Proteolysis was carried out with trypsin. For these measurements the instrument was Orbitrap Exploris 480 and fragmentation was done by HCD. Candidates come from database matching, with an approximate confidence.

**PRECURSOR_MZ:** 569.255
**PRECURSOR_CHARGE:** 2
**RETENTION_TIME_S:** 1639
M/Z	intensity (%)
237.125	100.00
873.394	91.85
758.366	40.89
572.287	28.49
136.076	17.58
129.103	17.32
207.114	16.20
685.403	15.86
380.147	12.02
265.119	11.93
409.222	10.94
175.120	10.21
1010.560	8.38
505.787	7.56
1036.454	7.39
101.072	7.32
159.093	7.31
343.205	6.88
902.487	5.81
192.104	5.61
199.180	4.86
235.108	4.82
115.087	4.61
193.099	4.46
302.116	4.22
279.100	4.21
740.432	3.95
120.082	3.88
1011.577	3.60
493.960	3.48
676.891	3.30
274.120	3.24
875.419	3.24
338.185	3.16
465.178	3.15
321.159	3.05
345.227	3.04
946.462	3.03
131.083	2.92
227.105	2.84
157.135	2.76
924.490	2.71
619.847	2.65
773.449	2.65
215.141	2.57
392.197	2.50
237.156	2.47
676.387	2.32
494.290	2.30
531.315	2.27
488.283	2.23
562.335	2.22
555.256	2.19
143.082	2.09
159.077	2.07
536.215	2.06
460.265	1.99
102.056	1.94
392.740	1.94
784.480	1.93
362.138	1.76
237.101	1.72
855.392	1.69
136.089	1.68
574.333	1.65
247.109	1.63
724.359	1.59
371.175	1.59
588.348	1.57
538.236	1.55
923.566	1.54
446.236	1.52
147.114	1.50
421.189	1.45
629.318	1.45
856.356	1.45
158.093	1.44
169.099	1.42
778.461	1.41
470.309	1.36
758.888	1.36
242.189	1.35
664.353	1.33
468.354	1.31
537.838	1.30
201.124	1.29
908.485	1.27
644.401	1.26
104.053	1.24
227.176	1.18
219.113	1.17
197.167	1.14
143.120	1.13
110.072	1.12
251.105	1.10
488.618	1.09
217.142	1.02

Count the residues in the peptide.
8 residues long.

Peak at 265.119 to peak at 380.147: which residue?
The residue matching the gap of 115.028 is aspartate (D), residue mass 115.027.

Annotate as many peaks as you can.
237.125 is a2 | 873.394 is y6 | 758.366 is y5 | 572.287 is y4 | 136.076 is imm(Y) | 207.114 is int YA-CO | 380.147 is b3 | 265.119 is b2 | 409.222 is y3 | 175.120 is y1 | 1036.454 is y7 | 159.093 is imm(W) | 235.108 is int YA | 302.116 is int DW | 279.100 is int YD | 274.120 is int DW-CO | 338.185 is y2 | 465.178 is int YDW | 321.159 is y2-NH3 | 392.197 is y3-NH3 | 555.256 is y4-NH3 | 536.215 is int DWYA | 362.138 is b3-H2O | 247.109 is b2-H2O | 371.175 is y5-NH3^2 | 421.189 is int WYA | 158.093 is y1-NH3 | 251.105 is int YD-CO

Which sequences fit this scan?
{"TYDWYAYR": "99%"}